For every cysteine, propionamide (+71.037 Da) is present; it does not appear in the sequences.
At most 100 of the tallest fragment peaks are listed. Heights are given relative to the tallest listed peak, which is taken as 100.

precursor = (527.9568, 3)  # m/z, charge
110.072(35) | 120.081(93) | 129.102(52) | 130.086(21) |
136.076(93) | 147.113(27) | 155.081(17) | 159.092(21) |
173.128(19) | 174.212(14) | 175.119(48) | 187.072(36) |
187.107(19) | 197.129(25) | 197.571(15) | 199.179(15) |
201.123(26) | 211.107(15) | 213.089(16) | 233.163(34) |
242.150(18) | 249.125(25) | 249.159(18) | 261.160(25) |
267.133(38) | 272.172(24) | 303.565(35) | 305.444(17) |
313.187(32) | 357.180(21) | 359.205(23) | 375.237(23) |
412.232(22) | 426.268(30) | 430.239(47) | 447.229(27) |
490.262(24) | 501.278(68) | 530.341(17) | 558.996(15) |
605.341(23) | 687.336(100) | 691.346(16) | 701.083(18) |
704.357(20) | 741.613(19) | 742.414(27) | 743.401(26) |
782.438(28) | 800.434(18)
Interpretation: LQALLQDLGEAASPR, probability 99%
Modifications: none; Chemical formula: C68H116N20O23; Error: -2.3 ppm; Explained intensity: 34%; Species: Bos taurus; Residues whose order the peaks leave open: L5-D7, G9-E10
Annotated peaks: 175.119 [y1+], 272.172 [y2+], 359.205 [y3+], 430.239 [y4+], 501.278 [y5+], 687.336 [y7+], 800.434 [y8+], 490.262 [y14+++], 242.150 [b2+], 313.187 [b3+], 426.268 [b4+], 782.438 [b7+], 412.232 [y4-H2O+], 357.180 [int. LQD]

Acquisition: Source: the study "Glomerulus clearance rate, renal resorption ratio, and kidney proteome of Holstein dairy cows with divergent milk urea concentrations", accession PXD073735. The origin of the sample is Bos taurus. Sample conditions: strain: German Holstein; material: kidney cortex and medulla; medium: total mixed ration, 15% crude protein. Cleaved with trypsin. These spectra were measured on Q Exactive HF.